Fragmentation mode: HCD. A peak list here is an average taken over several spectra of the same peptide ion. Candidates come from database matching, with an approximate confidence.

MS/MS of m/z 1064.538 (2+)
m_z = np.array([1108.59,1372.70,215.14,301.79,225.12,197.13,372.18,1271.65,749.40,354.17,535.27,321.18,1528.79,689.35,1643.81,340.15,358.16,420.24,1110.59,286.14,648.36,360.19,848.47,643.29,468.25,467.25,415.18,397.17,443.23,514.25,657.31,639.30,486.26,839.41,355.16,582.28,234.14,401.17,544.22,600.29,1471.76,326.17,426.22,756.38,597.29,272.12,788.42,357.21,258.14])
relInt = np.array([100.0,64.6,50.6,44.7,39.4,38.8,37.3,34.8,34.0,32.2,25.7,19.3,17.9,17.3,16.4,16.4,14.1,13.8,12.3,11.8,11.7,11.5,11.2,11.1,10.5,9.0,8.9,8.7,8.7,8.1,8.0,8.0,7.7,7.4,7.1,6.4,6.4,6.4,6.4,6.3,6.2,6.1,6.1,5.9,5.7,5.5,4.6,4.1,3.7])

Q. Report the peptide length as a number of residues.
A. Length: 19 residues.

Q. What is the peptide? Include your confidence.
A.
- EIELDGVTYPYVTIDVSSK - 99%

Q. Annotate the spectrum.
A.
215.14: a2
225.12: b2-H2O
234.14: y2
258.14: internal GVT
272.12: internal DGV
286.14: internal LDG
321.18: y3
340.15: internal ELD-H2O
354.17: b3-H2O
355.16: b3-H2O 13C
358.16: internal ELD
360.19: internal PYV
372.18: b3
415.18: internal ELDG
420.24: y4
467.25: b4-H2O
535.27: y5
582.28: b5-H2O
600.29: b5
639.30: b6-H2O
648.36: y6
657.31: b6
689.35: internal PYVTID
749.40: y7
756.38: b7
839.41: b8-H2O
848.47: y8
1108.59: y10
1271.65: y11
1372.70: y12
1471.76: y13
1528.79: y14
1643.81: y15

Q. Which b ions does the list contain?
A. b3, b5, b6 and b7.

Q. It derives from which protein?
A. Large ribosomal subunit protein bL31B (ykgM, P0A7N1), residues 34 to 52.

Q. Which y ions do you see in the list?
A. y2, y3, y4, y5, y6, y7, y8, y10, y11, y12, y13, y14 and y15.